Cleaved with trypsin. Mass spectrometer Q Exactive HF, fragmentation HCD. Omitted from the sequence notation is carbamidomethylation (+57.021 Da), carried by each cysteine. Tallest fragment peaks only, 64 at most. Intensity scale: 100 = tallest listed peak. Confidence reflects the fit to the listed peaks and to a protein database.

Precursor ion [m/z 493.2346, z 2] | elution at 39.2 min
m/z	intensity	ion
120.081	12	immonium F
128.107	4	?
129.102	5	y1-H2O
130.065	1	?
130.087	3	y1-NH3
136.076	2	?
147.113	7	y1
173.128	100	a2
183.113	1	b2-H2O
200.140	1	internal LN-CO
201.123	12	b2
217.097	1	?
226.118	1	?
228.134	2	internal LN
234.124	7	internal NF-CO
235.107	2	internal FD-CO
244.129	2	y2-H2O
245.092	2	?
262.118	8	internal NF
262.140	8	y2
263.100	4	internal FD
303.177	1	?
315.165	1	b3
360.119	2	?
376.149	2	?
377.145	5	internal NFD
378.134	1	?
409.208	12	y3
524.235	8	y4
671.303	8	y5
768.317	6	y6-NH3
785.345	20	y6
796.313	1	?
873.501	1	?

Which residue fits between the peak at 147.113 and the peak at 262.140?
It works out to 115.027, which fits aspartate (D) (residue mass 115.027).

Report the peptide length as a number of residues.
Residues: 8.

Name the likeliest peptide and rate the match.
SLNFDFDK (confidence 0.99)

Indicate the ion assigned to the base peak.
m/z 173.128, ion a2, the first 2 residues (SL), charge 1+, minus CO.

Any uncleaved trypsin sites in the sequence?
None.